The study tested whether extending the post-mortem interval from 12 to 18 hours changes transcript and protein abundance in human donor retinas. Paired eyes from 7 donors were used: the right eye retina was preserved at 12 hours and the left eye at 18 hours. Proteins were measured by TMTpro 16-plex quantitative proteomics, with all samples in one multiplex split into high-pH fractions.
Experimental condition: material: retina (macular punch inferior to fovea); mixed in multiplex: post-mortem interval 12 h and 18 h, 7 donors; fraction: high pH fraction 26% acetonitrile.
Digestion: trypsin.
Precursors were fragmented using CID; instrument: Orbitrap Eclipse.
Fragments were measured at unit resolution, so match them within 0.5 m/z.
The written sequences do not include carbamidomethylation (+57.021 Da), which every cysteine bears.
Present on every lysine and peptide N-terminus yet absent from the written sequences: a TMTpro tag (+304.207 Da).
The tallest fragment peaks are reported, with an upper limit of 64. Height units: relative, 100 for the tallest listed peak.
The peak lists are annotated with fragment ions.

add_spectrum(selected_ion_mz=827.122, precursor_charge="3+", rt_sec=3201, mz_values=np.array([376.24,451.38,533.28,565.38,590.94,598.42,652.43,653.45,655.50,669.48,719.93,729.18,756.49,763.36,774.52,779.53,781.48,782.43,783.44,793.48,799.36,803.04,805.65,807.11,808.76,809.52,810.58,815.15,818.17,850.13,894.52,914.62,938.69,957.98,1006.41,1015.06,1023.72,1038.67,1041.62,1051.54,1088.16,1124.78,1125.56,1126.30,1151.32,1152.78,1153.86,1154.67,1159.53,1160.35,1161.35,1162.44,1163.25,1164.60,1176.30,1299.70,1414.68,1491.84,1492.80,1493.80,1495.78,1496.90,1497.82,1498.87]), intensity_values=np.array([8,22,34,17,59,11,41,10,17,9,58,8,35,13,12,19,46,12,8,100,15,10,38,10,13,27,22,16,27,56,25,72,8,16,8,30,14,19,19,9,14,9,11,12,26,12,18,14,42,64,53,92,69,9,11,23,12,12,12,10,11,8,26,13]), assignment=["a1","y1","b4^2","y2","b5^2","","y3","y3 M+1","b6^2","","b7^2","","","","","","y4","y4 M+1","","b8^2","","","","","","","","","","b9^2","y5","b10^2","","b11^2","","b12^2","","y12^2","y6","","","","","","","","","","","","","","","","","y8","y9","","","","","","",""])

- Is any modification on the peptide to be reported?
  None.

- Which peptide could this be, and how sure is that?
  VNKDDEEFIESNK, 0.99